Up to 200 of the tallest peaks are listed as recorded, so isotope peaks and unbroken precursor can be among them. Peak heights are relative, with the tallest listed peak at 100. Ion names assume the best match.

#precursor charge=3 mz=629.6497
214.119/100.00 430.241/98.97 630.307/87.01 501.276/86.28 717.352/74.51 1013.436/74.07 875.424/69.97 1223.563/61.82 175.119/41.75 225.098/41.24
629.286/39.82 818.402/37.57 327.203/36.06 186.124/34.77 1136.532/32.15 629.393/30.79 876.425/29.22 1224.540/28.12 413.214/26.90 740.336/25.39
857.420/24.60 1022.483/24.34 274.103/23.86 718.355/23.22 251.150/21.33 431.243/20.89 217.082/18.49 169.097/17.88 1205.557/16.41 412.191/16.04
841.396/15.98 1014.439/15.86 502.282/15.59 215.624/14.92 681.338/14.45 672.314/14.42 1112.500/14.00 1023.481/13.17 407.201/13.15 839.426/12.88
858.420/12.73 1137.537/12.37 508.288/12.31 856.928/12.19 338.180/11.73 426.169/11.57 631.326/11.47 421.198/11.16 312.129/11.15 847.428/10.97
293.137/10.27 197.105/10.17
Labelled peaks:
169.097  AP internal
175.119  y1
186.124  a2
197.105  SH-CO internal
214.119  b2
215.624  y4(2+)
217.082  SE internal
225.098  SH internal
312.129  SHS internal
327.203  b3
338.180  LSH internal
413.214  y4-NH3
430.241  y4
431.243  y4+i
501.276  y5
502.282  y5+i
717.352  y7
718.355  y7+i
818.402  y8
857.420  y9-H2O
858.420  y9-H2O+i
875.424  y9
876.425  y9+i
1022.483  y10
1023.481  y10+i
1136.532  y11
1137.537  y11+i
1205.557  y12-H2O
1223.563  y12
Rank 1: [Carbamidomethyl]-VGLLSHSNFGTSEAPSAR
How sure: 0.75
Lower-ranked matches: none close
Precursor neutral mass: 1885.927 Da

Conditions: In terms of species, the sample is from Cupriavidus metallidurans CH34. Recorded for this sample: medium: Tris-buffered mineral salt medium with sodium gluconate. Proteins were proteolysed with trypsin. Fragment spectra were generated by HCD and measured on Orbitrap Exploris 480.